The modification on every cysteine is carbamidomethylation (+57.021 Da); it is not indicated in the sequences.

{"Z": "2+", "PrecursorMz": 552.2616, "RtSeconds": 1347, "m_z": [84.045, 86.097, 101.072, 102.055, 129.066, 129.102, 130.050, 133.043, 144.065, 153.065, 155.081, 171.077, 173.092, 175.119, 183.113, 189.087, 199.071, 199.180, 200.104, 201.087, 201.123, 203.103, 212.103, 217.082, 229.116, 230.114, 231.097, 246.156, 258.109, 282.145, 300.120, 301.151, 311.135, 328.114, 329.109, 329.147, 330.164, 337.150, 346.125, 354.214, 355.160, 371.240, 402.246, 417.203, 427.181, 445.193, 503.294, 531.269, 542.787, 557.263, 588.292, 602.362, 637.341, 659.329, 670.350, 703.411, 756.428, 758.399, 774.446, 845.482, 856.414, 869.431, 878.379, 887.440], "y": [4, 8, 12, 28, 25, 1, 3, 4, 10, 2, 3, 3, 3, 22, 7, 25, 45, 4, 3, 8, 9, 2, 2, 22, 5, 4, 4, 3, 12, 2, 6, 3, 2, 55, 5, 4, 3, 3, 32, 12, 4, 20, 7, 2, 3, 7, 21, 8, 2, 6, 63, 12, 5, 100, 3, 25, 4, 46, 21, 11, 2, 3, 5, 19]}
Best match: DTEVAGCPVR
Estimated probability: 0.99
PTMs: only the fixed ones | Elemental formula: C44H74N14O17S | Precursor mass error: +0.8 ppm | Organism: Frankia alni | Neutral mass: 1102.509 Da
What each peak is: immonium E-H2O = 84.045; int AG-CO = 101.072; immonium E = 102.055; int AG = 129.066; immonium C(cam) = 133.043; y1 = 175.119; a2 = 189.087; b2-H2O = 199.071; int TE-CO = 203.103; b2 = 217.082; int TE = 231.097; b3-H2O = 328.114; int TEV = 330.164; b3 = 346.125; y3-NH3 = 354.214; y3 = 371.240; b4-H2O = 427.181; b4 = 445.193; y4 = 531.269; y5 = 588.292; y6 = 659.329; y7 = 758.399; y8-H2O = 869.431; y8 = 887.440

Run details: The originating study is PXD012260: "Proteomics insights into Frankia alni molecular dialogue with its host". The sample derives from Frankia alni ACN14a. Sample conditions: strain: ACN14a. Proteolysis was carried out with trypsin. Instrument | Q Exactive.